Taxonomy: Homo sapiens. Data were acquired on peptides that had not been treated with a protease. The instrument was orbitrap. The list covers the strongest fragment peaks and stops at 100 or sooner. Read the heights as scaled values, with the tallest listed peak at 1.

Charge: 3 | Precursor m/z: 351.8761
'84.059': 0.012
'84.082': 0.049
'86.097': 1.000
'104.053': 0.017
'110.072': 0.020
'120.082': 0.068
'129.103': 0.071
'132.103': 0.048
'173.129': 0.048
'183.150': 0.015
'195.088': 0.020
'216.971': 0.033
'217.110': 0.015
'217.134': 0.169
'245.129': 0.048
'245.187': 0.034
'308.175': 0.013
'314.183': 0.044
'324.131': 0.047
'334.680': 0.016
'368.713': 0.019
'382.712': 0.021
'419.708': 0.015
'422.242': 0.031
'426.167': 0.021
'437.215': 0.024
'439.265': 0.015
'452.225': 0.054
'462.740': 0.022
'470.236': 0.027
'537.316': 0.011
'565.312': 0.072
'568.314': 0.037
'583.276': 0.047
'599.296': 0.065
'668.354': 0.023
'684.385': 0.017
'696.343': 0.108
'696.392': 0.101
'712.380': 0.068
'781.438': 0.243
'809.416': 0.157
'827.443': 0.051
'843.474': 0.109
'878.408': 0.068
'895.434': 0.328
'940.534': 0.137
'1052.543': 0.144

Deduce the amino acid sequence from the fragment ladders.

The 3+ precursor at m/z 351.8761 corresponds to a neutral mass of 1052.606 Da.

Stepping through the y ions from the C-terminus, beginning from water plus a proton (19.018):
y1 132.103: +113.085 = L/I
y2 245.187: +113.084 = L/I
y4 439.265: +194.078 = a gap consistent with G + H
y5 568.314: +129.049 = E
y6 696.392: +128.078 = K
y7 843.474: +147.082 = F
y8 940.534: +97.060 = P
From the end of the y ladder to the whole peptide (MH+): 113.08 = L/I

Reading, N- to C-terminus: LPFKE<194.078>LL (unresolved stretches are given as masses). I and L are not distinguished.

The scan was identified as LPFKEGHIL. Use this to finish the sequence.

The gap of 194.078 is GH, calculated 194.080.
Whole peptide: calculated 1052.602 Da, measured 1052.606.

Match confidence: 0.99
Peak labels: 84.082: immonium K-NH3, 86.097: immonium L/I, 110.072: immonium H, 120.082: immonium F, 132.103: y1, 183.150: a2, 195.088: internal GH, 217.134: internal PF-CO, 245.129: internal PF, 245.187: y2, 308.175: b5²⁺, 314.183: y8³⁺, 324.131: internal EGH, 422.242: y7²⁺, 437.215: internal EGHI, 439.265: y4, 452.225: internal KEGH, 568.314: y5, 696.392: y6, 781.438: a7, 809.416: b7, 843.474: y7, 940.534: y8